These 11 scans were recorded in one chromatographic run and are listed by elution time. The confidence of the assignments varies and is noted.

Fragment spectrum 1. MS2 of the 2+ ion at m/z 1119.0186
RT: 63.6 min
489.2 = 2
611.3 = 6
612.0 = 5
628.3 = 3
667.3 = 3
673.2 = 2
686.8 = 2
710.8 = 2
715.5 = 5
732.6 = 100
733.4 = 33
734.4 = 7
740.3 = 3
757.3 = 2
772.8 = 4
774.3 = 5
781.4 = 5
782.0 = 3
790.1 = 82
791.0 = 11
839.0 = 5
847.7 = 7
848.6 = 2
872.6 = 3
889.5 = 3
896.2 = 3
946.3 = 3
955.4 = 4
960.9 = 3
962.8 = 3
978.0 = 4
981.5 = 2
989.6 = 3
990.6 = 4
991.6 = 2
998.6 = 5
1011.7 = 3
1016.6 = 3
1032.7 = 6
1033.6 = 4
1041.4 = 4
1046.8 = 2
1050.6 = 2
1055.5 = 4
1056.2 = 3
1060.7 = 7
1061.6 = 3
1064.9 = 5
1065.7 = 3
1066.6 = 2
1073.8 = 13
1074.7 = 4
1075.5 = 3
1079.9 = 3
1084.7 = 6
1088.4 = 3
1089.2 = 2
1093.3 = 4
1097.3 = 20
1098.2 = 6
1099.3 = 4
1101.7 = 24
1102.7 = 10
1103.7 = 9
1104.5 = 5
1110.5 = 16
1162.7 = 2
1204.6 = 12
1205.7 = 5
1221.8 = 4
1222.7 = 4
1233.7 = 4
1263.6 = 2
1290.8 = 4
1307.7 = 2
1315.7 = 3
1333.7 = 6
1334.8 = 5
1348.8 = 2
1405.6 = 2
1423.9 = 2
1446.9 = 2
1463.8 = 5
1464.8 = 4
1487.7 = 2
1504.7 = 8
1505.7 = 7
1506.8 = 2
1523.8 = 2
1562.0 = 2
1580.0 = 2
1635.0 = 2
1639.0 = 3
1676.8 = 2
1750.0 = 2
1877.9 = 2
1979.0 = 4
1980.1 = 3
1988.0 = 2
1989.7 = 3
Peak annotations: none made
Interpretation: no confident match

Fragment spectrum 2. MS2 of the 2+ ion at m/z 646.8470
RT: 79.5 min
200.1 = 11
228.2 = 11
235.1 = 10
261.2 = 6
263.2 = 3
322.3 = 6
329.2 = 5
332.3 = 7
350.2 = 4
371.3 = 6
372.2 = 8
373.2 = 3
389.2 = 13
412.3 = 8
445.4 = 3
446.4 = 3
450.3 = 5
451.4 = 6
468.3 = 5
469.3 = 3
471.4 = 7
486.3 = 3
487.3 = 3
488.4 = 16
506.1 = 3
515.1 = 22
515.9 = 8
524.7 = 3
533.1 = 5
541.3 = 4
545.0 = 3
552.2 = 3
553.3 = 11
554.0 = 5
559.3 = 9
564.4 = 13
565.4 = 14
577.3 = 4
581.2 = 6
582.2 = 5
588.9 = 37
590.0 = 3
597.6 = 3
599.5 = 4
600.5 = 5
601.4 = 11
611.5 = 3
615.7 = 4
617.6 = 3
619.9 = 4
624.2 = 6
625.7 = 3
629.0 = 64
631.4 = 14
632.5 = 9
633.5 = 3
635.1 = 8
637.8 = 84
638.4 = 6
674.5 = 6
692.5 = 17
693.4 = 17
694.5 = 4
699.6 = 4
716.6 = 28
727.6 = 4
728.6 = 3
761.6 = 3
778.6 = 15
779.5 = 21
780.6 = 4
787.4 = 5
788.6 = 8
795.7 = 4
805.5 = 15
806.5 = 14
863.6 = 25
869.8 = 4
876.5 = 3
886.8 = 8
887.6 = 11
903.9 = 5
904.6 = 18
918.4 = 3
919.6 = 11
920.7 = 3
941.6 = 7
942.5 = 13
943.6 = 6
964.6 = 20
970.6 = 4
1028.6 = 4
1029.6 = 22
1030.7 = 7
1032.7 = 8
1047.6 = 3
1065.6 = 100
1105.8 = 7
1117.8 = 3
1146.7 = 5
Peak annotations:
389.2  y3
488.4  y4
601.4  y5
716.6  y6
863.6  y7
964.6  y8
1065.6  y9
228.2  b2
329.2  b3
577.3  b5
692.5  b6
805.5  b7
904.6  b8
1032.7  b9
1146.7  b10
371.3  y3-H2O
471.4  y4-NH3
1047.6  y9-H2O
412.3  b4-H2O
559.3  b5-H2O
674.5  b6-H2O
787.4  b7-H2O
200.1  a2
637.8  p-H2O++
Interpretation: (cam)-GITTFDLVQNK
Probability correct: 0.80
Lower-ranked matches: another sequence or form (prob. 0.20)

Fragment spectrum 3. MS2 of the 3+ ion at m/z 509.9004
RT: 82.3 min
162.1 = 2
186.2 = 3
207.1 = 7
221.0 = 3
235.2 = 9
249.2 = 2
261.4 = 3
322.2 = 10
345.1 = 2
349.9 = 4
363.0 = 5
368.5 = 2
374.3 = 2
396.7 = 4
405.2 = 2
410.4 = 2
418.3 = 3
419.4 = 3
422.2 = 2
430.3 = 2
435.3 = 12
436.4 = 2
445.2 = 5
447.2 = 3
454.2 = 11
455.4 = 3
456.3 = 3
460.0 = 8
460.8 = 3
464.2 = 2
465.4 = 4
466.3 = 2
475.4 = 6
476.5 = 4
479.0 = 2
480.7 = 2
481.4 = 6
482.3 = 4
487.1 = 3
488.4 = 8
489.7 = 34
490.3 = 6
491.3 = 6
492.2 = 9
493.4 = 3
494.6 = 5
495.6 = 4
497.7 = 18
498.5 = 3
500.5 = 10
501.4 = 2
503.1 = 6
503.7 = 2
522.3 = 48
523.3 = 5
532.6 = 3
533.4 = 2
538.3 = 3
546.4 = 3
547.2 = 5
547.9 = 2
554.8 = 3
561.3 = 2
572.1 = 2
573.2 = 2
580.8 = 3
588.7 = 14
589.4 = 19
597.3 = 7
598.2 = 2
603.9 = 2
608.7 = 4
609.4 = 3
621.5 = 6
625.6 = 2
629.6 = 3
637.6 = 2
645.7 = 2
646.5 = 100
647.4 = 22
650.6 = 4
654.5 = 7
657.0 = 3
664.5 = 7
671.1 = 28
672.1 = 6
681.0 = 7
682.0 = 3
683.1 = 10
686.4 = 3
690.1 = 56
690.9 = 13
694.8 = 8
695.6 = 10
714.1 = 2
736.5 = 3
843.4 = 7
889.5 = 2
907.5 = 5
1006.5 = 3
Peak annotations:
322.2  y2
435.3  y3
522.3  y4
621.5  y5
736.5  y6
683.1  y11++
221.0  b2
454.2  b7++
1006.5  b8
436.4  y3 13C
523.3  y4 13C
Interpretation: YGFH(cam)DDDVSIFR
Probability correct: 0.25
Lower-ranked matches: YGFHD(cam)DDVSIFR (prob. 0.20); YGFHDD(cam)DVSIFR (prob. 0.20); another sequence or form (prob. 0.35)
Too few site-determining ions to place the modification firmly.

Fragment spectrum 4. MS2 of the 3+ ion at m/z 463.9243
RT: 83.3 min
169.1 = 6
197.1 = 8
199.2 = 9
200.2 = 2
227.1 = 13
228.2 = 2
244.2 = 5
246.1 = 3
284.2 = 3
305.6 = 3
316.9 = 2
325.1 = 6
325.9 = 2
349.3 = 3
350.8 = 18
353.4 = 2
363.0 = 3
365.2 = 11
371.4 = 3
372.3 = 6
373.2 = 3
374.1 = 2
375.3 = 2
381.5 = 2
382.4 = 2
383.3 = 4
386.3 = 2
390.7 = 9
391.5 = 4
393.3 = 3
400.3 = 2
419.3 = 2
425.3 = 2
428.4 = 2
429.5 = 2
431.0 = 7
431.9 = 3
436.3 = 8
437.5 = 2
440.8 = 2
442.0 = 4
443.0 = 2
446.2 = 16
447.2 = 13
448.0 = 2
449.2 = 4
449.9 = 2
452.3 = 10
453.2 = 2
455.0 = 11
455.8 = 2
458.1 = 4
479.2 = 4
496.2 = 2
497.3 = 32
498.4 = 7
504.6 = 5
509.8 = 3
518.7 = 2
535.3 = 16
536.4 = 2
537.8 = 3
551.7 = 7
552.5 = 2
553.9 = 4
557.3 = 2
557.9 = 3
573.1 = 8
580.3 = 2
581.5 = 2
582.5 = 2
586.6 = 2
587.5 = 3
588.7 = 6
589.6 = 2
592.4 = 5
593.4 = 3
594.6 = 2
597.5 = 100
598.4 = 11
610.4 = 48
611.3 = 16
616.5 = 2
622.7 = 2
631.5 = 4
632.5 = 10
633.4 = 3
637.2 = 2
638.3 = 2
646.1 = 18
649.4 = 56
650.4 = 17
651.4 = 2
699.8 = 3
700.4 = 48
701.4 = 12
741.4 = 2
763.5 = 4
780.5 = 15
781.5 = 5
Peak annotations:
244.2  y2
372.3  y3
535.3  y4
649.4  y5
780.5  y6
390.7  y6++
597.5  y10++
197.1  b2
284.2  b3
383.3  b4
497.3  b5
610.4  b6
741.4  b7
227.1  y2-NH3
365.2  b4-H2O
479.2  b5-H2O
169.1  a2
498.4  b5 13C
536.4  y4 13C
611.3  b6 13C
650.4  y5 13C
781.5  y6 13C
Interpretation: (+26)-VASVNIMNYKPK
Probability correct: 0.85
Lower-ranked matches: another sequence or form (prob. 0.15)

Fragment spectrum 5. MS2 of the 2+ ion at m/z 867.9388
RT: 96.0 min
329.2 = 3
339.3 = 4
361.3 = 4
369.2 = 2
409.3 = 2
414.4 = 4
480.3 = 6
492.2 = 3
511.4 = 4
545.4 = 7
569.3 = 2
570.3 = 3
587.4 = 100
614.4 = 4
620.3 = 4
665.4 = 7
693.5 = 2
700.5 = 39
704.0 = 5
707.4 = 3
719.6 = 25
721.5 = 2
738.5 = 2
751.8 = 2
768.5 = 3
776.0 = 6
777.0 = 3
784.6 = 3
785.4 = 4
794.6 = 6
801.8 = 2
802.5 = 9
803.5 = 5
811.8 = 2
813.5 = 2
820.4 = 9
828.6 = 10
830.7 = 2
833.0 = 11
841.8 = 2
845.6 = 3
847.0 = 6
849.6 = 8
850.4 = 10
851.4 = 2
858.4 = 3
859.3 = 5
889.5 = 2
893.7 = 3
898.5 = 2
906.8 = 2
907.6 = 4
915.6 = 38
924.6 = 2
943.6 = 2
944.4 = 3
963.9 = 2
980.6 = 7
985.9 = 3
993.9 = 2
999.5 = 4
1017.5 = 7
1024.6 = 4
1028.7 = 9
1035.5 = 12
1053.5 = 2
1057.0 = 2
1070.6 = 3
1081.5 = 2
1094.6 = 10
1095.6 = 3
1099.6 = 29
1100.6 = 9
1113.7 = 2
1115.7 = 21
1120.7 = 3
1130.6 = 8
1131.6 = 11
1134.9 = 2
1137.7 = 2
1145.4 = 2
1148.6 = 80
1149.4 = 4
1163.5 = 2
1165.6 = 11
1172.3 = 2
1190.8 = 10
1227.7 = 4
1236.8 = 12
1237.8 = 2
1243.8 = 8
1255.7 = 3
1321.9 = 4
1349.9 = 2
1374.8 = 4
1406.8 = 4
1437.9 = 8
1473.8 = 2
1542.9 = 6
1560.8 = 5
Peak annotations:
361.3  y3
587.4  y5
700.5  y6
828.6  y7
915.6  y8
1028.7  y9
1115.7  y10
1243.8  y11
1406.8  y12
704.0  y12++
329.2  b3
492.2  b4
620.3  b5
707.4  b6
820.4  b7
907.6  b8
1035.5  b9
1148.6  b10
1374.8  b12
1560.8  b14
569.3  y5-H2O
570.3  y5-NH3
898.5  y8-NH3
889.5  b8-H2O
1017.5  b9-H2O
1130.6  b10-H2O
1131.6  b10-NH3
1227.7  b11-H2O
1120.7  a10
Interpretation: (cam)-GDVYQSLSQLPESVR
Probability correct: 0.70
Lower-ranked matches: another sequence or form (prob. 0.30)

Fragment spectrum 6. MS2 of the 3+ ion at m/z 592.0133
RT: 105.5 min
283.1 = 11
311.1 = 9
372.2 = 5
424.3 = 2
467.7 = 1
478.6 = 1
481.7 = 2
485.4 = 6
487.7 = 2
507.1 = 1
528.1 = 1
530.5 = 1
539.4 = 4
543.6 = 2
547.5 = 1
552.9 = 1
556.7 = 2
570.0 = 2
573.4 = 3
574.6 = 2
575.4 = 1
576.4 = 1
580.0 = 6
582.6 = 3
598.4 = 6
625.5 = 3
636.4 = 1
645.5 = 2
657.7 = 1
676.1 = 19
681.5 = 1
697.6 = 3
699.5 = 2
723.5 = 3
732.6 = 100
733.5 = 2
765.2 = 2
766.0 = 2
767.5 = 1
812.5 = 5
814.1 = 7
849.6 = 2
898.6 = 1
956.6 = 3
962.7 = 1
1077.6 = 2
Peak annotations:
372.2  y4
485.4  y5
598.4  y6
697.6  y7
812.5  y8
625.5  y12++
676.1  y13++
732.6  y14++
814.1  y15++
311.1  b2
481.7  b8++
1077.6  b9
539.4  b9++
645.5  b11++
723.5  y14-H2O++
580.0  b10-H2O++
283.1  a2
Interpretation: FYLTRPAIDVIIPGAK
Probability correct: 0.99

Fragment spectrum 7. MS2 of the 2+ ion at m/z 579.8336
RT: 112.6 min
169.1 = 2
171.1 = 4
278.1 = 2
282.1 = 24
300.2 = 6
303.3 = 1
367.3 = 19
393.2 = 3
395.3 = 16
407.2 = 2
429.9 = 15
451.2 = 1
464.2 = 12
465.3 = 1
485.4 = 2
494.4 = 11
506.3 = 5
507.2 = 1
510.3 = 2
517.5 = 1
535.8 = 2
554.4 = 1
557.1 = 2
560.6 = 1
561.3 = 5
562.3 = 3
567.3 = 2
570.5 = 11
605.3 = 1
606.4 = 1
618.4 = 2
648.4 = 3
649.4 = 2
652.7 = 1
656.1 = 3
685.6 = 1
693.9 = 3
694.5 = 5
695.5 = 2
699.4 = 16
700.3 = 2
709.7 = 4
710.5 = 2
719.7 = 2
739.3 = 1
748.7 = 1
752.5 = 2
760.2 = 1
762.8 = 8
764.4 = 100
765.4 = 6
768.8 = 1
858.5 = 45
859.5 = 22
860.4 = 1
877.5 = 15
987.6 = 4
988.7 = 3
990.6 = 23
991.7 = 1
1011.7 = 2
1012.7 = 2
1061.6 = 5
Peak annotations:
764.4  y6
877.5  y7
990.6  y8
1061.6  y9
169.1  b2
282.1  b3
395.3  b4
367.3  a4
765.4  y6 13C
991.7  y8 13C
Interpretation: PALIPFIMEK
Probability correct: 0.98

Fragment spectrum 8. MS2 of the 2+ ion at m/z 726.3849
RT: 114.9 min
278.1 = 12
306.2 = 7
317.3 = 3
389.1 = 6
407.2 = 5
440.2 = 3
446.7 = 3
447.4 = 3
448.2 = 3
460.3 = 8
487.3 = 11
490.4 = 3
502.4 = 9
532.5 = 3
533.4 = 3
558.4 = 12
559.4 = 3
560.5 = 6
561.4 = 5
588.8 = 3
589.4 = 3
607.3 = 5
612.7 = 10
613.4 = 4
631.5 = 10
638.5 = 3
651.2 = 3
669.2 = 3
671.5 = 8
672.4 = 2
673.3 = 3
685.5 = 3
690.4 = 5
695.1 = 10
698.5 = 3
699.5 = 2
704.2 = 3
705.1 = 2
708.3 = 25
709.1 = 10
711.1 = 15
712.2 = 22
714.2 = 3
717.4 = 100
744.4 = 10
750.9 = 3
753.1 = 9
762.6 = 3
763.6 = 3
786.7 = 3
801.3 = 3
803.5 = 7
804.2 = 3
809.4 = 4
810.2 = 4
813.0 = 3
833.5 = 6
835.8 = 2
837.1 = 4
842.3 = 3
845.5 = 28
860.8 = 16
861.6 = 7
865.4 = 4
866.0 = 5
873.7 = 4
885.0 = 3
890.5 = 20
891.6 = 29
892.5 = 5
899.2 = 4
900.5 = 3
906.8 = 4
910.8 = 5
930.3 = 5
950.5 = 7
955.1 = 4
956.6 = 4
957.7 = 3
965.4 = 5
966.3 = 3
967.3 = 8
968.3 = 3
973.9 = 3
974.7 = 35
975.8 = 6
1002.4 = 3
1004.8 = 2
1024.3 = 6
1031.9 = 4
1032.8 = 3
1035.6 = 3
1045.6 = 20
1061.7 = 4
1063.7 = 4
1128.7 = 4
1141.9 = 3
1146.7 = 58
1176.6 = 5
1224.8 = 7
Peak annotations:
502.4  y4
631.5  y5
744.4  y6
845.5  y7
974.7  y8
1146.7  y10
306.2  b2
407.2  b3
607.3  b5
708.3  b6
950.5  b8
1063.7  b9
1176.6  b10
613.4  y5-H2O
956.6  y8-H2O
1128.7  y10-H2O
460.3  b4-H2O
690.4  b6-H2O
803.5  b7-H2O
278.1  a2
1045.6  y9 or b9-H2O
717.4  p-H2O++
975.8  y8 13C
Interpretation: (cam)-TFTAETLELLEK
Probability correct: 0.60
Lower-ranked matches: another sequence or form (prob. 0.40)

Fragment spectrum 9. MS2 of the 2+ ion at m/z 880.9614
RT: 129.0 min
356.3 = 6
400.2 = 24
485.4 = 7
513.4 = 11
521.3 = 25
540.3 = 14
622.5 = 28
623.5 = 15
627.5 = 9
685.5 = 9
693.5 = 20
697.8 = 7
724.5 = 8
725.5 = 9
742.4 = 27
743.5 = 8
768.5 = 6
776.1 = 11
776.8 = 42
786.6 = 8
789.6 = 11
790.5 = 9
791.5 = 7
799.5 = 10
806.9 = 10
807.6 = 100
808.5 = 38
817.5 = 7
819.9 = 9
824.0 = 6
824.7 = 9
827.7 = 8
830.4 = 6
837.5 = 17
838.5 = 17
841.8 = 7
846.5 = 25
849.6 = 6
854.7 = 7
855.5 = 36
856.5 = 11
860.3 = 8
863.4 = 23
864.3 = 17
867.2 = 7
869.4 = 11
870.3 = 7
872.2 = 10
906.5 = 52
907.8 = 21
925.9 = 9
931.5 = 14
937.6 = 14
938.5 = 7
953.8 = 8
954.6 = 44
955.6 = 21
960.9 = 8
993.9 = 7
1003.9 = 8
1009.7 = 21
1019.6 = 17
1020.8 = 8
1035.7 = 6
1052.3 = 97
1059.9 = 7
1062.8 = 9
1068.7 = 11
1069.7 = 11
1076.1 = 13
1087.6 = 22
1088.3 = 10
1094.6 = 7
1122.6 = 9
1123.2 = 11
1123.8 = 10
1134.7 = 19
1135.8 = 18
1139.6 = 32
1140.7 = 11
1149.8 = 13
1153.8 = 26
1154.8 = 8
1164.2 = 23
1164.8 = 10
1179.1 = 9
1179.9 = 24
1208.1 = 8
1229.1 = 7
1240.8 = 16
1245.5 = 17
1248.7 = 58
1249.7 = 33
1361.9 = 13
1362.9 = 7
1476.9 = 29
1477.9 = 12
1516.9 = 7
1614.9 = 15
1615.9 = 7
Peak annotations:
521.3  y4
622.5  y5
693.5  y6
807.6  y7
906.5  y8
1019.6  y9
1134.7  y10
1248.7  y11
1361.9  y12
1476.9  y13
400.2  b3
513.4  b4
627.5  b5
742.4  b6
855.5  b7
954.6  b8
1068.7  b9
1139.6  b10
1240.8  b11
1614.9  b14
356.3  y3-H2O
724.5  b6-H2O
837.5  b7-H2O
937.6  b8-NH3
1122.6  b10-NH3
485.4  a4
872.2  p-H2O++
623.5  y5 13C
743.5  b6 13C
808.5  y7 13C
856.5  b7 13C
938.5  b8-NH3 13C
955.6  b8 13C
1020.8  y9 13C
1140.7  b10 13C
1249.7  y11 13C
1362.9  y12 13C
1477.9  y13 13C
1615.9  b14 13C
Interpretation: (cam)-INDINDLVNATFQVK
Probability correct: 0.60
Lower-ranked matches: IND(cam)INDLVNATFQVK (prob. 0.10); another sequence or form (prob. 0.30)
Too few site-determining ions to place the modification firmly.

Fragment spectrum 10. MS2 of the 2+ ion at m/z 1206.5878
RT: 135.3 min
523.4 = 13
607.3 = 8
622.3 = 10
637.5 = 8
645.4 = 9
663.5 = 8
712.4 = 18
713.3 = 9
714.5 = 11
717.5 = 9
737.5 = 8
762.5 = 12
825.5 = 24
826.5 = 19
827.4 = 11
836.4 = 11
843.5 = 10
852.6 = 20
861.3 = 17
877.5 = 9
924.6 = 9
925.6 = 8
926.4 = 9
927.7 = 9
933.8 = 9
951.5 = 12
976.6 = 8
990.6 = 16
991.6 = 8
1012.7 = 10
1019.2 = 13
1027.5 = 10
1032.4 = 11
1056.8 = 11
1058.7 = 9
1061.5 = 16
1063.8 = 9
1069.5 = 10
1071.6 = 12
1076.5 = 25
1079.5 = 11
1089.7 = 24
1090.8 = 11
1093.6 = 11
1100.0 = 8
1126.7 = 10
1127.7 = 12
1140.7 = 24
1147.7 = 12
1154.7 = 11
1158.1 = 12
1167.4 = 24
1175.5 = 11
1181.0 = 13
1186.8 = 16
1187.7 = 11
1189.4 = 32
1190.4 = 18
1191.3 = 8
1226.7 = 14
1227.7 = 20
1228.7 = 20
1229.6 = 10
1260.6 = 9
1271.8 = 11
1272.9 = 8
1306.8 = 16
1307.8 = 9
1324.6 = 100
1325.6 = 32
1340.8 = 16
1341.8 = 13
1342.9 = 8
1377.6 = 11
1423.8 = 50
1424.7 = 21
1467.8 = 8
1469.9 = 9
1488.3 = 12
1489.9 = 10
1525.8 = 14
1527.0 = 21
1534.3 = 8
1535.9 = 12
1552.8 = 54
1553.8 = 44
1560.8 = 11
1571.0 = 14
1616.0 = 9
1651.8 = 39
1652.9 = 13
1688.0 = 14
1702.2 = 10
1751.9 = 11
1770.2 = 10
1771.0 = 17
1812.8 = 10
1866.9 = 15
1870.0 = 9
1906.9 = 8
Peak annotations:
1012.7  y8
1126.7  y9
1227.7  y10
1340.8  y11
1525.8  y13
1751.9  y15-H2O
1469.9  b14-H2O
1341.8  y11 13C
Interpretation: TLESLVDEGQITNSVLEN(deam)YMR
Probability correct: 0.40
Lower-ranked matches: TLESLVDEGQITN(deam)SVLENYMR (prob. 0.30); another sequence or form (prob. 0.30)
Too few site-determining ions to place the modification firmly.

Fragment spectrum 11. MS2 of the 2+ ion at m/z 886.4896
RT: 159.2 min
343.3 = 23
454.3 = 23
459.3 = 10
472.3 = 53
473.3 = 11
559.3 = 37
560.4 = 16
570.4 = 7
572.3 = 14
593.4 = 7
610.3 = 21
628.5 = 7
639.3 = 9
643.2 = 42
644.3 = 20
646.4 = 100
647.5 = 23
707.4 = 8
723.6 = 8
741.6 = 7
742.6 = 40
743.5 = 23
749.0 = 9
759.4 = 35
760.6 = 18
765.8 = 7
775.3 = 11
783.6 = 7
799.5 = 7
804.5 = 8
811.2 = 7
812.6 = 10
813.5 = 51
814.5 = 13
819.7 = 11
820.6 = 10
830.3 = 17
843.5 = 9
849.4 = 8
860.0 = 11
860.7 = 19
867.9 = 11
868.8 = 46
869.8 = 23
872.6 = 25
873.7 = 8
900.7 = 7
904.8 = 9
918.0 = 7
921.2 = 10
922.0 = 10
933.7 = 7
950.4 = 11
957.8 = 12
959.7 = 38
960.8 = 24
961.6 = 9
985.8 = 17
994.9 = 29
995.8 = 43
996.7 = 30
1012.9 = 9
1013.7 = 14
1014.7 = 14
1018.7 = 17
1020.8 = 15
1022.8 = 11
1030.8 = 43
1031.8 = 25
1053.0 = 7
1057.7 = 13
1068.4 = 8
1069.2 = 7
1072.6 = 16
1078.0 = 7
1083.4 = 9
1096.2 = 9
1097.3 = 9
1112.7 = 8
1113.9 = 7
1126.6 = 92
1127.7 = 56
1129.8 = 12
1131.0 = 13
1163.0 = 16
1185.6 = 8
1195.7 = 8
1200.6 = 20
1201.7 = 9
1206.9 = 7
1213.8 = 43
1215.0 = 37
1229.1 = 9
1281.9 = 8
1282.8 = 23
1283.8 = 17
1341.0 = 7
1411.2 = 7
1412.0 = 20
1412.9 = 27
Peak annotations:
343.3  y3
472.3  y4
559.3  y5
646.4  y6
759.4  y7
872.6  y8
959.7  y9
1030.8  y10
1129.8  y11
1200.6  y12
459.3  b4
572.3  b5
643.2  b6
742.6  b7
813.5  b8
900.7  b9
1013.7  b10
1126.6  b11
1213.8  b12
454.3  y4-H2O
628.5  y6-H2O
741.6  y7-H2O
1112.7  y11-NH3
1195.7  b12-H2O
1282.8  b13-H2O
473.3  y4 13C
560.4  y5 13C
644.3  b6 13C
647.5  y6 13C
743.5  b7 13C
814.5  b8 13C
873.7  y8 13C
960.8  y9 13C
1031.8  y10 13C
1127.7  b11 13C
1201.7  y12 13C
1215.0  b12 13C
1283.8  b13-H2O 13C
Interpretation: (+26)-IGMMLAVASLLSSEPVK
Probability correct: 0.85
Lower-ranked matches: another sequence or form (prob. 0.15)

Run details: The sample is from Staphylococcus aureus subsp. aureus str. Newman. The study examines how a T-box riboswitch and RNase III/RNase J-mediated RNA decay control the methionine biosynthesis operon metICFE-mdh in Staphylococcus aureus. For proteomics, bacteria grown in chemically defined medium without methionine were given methionine and sampled over time, both for label-free protein quantification and for protein half-life determination by a SILAC-style heavy/light arginine and lysine medium switch. The protease used was trypsin. Fragmentation: CID. Fragments were measured at unit resolution, so match them within 0.5 m/z.